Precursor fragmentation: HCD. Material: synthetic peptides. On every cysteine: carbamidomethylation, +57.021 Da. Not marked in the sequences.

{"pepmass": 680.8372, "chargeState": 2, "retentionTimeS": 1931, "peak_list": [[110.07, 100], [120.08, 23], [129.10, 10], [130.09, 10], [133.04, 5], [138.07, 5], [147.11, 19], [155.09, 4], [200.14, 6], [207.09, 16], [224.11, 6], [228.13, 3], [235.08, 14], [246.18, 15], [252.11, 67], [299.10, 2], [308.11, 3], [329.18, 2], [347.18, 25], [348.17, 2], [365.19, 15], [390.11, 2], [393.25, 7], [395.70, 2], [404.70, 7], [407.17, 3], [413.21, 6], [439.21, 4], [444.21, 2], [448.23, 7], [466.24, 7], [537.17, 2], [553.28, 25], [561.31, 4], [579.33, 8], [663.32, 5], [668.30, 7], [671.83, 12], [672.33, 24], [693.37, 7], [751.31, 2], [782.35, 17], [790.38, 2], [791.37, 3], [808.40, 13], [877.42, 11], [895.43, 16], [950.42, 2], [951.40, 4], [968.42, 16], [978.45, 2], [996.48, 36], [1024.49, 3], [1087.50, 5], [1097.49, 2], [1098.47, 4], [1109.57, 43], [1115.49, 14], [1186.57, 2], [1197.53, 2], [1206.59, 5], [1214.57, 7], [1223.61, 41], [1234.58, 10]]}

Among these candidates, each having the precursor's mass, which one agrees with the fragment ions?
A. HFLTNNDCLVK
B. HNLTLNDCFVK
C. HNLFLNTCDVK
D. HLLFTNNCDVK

Option B. Counting the matched b and y ions gives 5 for A, 20 for B, 9 for C and 5 for D.

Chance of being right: 99%
Peak annotations: 110.07 (imm(H)), 120.08 (imm(F)), 129.10 (y1-18), 130.09 (y1-17), 133.04 (imm(C(cam))), 147.11 (y1), 200.14 (internal NL-28), 224.11 (a2), 228.13 (internal NL), 235.08 (b2-17), 246.18 (y2), 252.11 (b2), 308.11 (internal CF), 329.18 (internal NLT), 348.17 (b3-17), 365.19 (b3), 390.11 (internal NDC), 393.25 (y3), 395.70 (b7-18^2), 404.70 (b7^2), 407.17 (internal CFV), 439.21 (y7-18^2), 444.21 (internal TLND), 448.23 (b4-18), 466.24 (b4), 537.17 (internal NDCF), 553.28 (y4), 561.31 (b5-18), 579.33 (b5), 668.30 (y5), 671.83 (prec-18^2), 672.33 (prec-17^2), 693.37 (b6), 782.35 (y6), 790.38 (b7-18), 791.37 (b7-17), 808.40 (b7), 877.42 (y7-18), 895.43 (y7), 950.42 (b8-18), 951.40 (b8-17), 968.42 (b8), 996.48 (y8), 1087.50 (a9), 1097.49 (b9-18), 1098.47 (b9-17), 1109.57 (y9), 1115.49 (b9), 1186.57 (a10), 1197.53 (b10-17), 1206.59 (y10-17), 1214.57 (b10), 1223.61 (y10)